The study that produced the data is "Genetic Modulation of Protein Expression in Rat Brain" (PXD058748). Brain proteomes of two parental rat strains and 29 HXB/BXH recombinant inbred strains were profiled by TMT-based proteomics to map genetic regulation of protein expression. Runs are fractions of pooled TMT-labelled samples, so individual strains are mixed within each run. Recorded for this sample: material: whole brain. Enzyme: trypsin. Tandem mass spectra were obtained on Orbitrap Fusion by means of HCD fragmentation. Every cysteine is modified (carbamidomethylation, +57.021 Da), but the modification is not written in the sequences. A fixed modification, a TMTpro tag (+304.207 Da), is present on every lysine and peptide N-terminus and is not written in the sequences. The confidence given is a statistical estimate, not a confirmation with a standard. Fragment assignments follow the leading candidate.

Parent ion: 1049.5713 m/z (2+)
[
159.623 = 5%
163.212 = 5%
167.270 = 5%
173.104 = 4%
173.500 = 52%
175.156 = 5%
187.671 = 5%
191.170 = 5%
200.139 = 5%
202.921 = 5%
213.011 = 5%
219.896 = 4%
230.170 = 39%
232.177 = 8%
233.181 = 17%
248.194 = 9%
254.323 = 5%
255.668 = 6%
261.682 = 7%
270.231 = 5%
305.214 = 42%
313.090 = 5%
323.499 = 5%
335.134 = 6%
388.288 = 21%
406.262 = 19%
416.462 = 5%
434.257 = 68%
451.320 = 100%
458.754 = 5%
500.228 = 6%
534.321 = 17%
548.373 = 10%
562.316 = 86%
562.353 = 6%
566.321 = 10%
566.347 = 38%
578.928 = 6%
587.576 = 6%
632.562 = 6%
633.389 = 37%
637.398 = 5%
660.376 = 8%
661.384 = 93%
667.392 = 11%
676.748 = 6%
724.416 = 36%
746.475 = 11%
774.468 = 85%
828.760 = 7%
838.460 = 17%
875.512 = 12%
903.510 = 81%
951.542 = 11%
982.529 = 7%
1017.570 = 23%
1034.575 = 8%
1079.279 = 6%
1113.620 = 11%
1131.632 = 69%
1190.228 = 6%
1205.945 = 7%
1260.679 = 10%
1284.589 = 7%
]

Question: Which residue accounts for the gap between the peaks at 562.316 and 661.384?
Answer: The gap amounts to 99.068; the matching residue is valine (V) at residue mass 99.068.

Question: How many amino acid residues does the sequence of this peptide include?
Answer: Peptide length = 13 residues.

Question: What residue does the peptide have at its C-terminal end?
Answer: Lysine, K.

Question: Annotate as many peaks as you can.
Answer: 305.214 -> cleaved tag | 406.262 -> a1 | 434.257 -> b1 | 451.320 -> y1 | 534.321 -> a2 | 562.316 -> b2 | 566.347 -> y2 | 633.389 -> a3 | 661.384 -> b3 | 667.392 -> y3 | 724.416 -> y4 | 746.475 -> a4 | 774.468 -> b4 | 838.460 -> y5 | 875.512 -> a5 | 903.510 -> b5 | 951.542 -> y6 | 1017.570 -> parent-64^2 | 1034.575 -> y7-64 | 1131.632 -> y8-64 | 1260.679 -> b8

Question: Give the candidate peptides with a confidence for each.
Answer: EQVLEPM[Oxidation]LNGTDK [near certain, 99%]